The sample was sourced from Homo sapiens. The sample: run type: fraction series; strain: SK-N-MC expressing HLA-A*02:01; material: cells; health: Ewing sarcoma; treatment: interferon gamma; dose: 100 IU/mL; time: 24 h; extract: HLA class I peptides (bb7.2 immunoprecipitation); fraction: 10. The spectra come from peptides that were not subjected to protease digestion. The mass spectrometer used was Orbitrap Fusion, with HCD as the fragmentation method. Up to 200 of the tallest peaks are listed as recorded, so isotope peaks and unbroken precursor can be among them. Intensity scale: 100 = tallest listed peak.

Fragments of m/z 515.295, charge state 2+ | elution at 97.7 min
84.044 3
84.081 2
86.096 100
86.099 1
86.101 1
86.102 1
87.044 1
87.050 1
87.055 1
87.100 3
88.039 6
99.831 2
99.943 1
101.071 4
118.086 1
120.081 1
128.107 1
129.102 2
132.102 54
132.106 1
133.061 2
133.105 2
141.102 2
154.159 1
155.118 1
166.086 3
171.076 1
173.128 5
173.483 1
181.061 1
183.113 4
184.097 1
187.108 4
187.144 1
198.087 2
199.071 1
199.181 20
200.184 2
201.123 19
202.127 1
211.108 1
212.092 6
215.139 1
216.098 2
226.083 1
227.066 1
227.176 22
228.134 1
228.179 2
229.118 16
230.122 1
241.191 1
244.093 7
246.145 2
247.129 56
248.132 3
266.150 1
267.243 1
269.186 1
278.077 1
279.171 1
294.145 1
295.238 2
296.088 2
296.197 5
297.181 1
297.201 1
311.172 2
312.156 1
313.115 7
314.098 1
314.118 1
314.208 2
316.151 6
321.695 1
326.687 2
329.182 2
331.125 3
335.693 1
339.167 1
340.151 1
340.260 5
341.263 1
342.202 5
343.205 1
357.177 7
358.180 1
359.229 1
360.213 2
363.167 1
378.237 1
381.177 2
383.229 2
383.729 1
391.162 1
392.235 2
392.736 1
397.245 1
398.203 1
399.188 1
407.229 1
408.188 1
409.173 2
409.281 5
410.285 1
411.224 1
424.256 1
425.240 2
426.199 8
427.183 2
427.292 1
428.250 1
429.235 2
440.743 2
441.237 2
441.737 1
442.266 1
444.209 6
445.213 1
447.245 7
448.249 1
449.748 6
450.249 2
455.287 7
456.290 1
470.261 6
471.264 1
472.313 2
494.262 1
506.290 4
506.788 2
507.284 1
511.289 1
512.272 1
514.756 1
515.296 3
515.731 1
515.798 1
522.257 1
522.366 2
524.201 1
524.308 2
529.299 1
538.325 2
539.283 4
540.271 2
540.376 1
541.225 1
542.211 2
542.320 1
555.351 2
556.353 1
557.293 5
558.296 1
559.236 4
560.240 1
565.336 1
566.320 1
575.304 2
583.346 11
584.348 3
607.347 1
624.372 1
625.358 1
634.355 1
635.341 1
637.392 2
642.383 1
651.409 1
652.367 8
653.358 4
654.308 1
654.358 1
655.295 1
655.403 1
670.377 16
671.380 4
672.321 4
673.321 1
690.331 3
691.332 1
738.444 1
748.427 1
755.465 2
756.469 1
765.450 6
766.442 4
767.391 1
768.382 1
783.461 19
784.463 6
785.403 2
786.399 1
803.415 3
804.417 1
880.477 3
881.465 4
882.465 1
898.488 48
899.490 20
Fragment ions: 86.096 = L/I immonium, 247.129 = y_2, 132.102 = y_1, 898.488 = b_8, 227.176 = b_2, 199.181 = a_2, 899.490 = b_8 13C, 783.461 = b_7, 201.123 = SL internal, 229.118 = y_2-H2O, 670.377 = b_6, 583.346 = b_5, 652.367 = b_6-H2O, 313.115 = DQS-H2O internal, 244.093 = DQ internal, 447.245 = y_4, 455.287 = b_4, 357.177 = LDQ internal, 784.463 = b_7 13C, 444.209 = LDQS internal, 765.450 = b_7-H2O, 88.039 = D immonium, 316.151 = SLD internal, 470.261 = LLDQ internal, 557.293 = y_5-H2O, 340.260 = b_3, 173.128 = SL-CO internal, 342.202 = y_3-H2O, 671.380 = b_6 13C, 766.442 = b_7-NH3, 183.113 = SL-H2O internal, 881.465 = b_8-NH3, 672.321 = y_6-H2O, 101.071 = Q immonium, 506.290 = parent-H2O++, 248.132 = y_2 13C, 515.296 = parent++, 84.044 = Q-NH3 immonium, 331.125 = DQS internal, 803.415 = y_7, 584.348 = b_5 13C, 690.331 = y_6, 880.477 = b_8-H2O, 506.788 = parent-H2O++ 13C, 360.213 = y_3, 785.403 = y_7-H2O, 311.172 = QSL-H2O internal, 133.105 = y_1 13C, 198.087 = QS-H2O internal, 755.465 = a_7, 555.351 = a_5, 228.179 = b_2 13C, 216.098 = QS internal, 329.182 = QSL internal, 200.184 = a_2 13C, 575.304 = y_5, 429.235 = y_4-H2O, 427.292 = a_4, 882.465 = b_8-NH3 13C, 515.798 = parent++ 13C, 642.383 = a_6, 230.122 = y_2-H2O 13C, 202.127 = SL internal 13C, 456.290 = b_4 13C, 566.320 = b_5-NH3, 804.417 = y_7 13C, 471.264 = LLDQ internal 13C, 558.296 = y_5-H2O 13C, 673.321 = y_6-H2O 13C, 448.249 = y_4 13C, 565.336 = b_5-H2O, 445.213 = LDQS internal 13C, 341.263 = b_3 13C, 314.118 = DQS-H2O internal 13C, 358.180 = LDQ internal 13C, 756.469 = a_7 13C, 343.205 = y_3-H2O 13C, 691.332 = y_6 13C, 556.353 = a_5 13C
Possible peptides:
1. ILLDQSLDL, 99%
PTMs: none; Backbone bonds with an ion: 7 of 8; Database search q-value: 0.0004; Source protein: Nucleoporin NUP188 (NUP188, Q5SRE5); Residues: 1575-1583; Species: Homo sapiens; Observed mass: 1028.575 Da; Order not fixed by the main ion series: none